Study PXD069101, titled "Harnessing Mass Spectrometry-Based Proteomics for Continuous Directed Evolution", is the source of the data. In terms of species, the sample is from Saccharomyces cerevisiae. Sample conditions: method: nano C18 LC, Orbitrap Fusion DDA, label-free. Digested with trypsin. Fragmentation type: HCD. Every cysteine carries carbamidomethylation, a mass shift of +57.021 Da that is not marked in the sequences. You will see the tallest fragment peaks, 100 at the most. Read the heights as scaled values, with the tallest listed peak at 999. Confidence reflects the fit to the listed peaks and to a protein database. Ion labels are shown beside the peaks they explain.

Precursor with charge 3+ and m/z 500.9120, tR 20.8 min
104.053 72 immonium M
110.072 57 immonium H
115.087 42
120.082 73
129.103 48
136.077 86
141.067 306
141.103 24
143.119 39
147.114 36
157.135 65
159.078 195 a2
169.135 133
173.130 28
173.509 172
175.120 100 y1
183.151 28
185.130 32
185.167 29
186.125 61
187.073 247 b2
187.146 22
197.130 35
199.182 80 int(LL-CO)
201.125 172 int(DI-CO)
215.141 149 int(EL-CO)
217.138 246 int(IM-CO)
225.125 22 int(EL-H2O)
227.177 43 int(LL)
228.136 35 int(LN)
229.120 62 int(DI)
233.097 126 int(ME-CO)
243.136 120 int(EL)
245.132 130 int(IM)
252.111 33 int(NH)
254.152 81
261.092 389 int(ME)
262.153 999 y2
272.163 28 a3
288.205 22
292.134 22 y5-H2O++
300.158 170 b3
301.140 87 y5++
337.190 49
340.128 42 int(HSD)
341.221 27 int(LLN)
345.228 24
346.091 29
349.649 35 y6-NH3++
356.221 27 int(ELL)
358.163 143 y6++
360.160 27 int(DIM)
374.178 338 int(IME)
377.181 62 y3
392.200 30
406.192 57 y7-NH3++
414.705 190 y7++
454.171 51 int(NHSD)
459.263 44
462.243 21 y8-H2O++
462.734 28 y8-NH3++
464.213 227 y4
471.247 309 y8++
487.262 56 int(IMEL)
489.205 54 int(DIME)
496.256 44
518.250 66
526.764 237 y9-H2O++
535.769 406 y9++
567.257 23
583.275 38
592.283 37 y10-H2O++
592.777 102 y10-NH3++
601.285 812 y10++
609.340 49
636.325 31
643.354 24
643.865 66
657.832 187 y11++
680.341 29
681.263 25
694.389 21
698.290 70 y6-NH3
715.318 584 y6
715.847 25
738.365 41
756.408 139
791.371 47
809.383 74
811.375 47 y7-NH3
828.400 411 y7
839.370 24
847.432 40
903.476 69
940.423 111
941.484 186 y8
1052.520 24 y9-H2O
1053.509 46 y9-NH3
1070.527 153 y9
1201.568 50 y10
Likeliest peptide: ADIMELLNHSDSR, 99%
Formula: C61H101N19O23S
Calculated monoisotopic mass: 1499.7038 Da
Share of listed intensity explained: 77%
Bonds covered: 11 of 12
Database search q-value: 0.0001
From protein: V-type proton ATPase subunit H (VMA13, P41807)
Position in protein: 448-460
Organism: Saccharomyces cerevisiae
Observed mass: 1499.714 Da
Residues whose order the peaks leave open: A1-D2